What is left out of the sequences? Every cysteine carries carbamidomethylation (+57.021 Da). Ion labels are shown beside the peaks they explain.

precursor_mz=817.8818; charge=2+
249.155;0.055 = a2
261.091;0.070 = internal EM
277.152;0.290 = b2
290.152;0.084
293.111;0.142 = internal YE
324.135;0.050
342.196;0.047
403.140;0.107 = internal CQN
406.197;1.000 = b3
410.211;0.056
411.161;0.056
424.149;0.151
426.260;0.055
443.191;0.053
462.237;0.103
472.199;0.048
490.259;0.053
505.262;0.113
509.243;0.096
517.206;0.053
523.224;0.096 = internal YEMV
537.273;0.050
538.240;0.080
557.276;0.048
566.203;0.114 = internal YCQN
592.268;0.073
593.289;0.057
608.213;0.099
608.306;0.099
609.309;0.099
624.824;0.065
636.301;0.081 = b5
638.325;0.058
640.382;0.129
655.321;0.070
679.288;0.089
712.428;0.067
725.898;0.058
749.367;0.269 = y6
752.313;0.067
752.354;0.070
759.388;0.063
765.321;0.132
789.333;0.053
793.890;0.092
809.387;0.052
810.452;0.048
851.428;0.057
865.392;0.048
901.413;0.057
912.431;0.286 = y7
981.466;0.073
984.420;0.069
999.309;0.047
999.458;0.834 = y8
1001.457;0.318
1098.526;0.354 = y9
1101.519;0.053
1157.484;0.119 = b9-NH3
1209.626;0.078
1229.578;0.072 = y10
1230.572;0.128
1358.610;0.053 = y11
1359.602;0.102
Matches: {"LYEMVSYCQNISK": 0.99}
Molecular formula: C71H111N17O23S2 | Theoretical neutral mass: 1633.7480 Da | Backbone bonds with an ion: 6 of 12 | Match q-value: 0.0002 | Organism: Homo sapiens | Measured neutral mass: 1633.749 Da

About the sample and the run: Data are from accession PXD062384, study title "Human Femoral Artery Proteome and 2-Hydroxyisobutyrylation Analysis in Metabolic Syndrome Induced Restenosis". The material is from Homo sapiens. Cleaved with trypsin. Which instrument? timsTOF Pro. These are deconvoluted peaks, so an ion of higher charge, the precursor included, can appear at its 1+ m/z.